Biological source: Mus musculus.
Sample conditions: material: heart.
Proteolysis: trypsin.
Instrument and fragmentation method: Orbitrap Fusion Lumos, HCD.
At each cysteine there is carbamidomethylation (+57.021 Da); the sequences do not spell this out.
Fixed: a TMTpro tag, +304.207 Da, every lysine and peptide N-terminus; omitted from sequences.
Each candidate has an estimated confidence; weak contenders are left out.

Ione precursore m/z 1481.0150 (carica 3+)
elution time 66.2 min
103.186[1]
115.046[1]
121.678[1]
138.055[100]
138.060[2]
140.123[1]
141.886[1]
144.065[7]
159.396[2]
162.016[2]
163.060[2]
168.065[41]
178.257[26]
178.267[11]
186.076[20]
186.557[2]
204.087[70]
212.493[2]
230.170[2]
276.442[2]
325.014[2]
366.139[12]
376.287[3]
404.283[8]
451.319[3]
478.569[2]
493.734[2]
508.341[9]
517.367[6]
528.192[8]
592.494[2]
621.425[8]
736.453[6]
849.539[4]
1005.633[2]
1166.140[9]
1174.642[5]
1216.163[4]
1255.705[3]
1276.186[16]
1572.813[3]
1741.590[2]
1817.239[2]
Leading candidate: VISNNCTSYGVLDIGK plus an N-glycan near 2093 Da; its composition is open - 90%
Identified fragments:
103.186[1] <none>
115.046[1] <none>
121.678[1] <none>
138.055[100] <HexNAc fragment>
138.060[2] <none>
140.123[1] <none>
141.886[1] <none>
144.065[7] <HexNAc fragment>
159.396[2] <none>
162.016[2] <none>
163.060[2] <none>
168.065[41] <HexNAc-2H2O>
178.257[26] <none>
178.267[11] <none>
186.076[20] <HexNAc-H2O>
186.557[2] <none>
204.087[70] <HexNAc>
212.493[2] <none>
230.170[2] <none>
276.442[2] <none>
325.014[2] <none>
366.139[12] <HexHexNAc>
376.287[3] <a1>
404.283[8] <b1>
451.319[3] <y1>
478.569[2] <none>
493.734[2] <none>
508.341[9] <y2>
517.367[6] <b2>
528.192[8] <Hex2HexNAc>
592.494[2] <none>
621.425[8] <y3>
736.453[6] <y4>
849.539[4] <y5>
1005.633[2] <y7>
1166.140[9] <none>
1174.642[5] <Y0^2>
1216.163[4] <none>
1255.705[3] <none>
1276.186[16] <Y1^2>
1572.813[3] <none>
1741.590[2] <none>
1817.239[2] <none>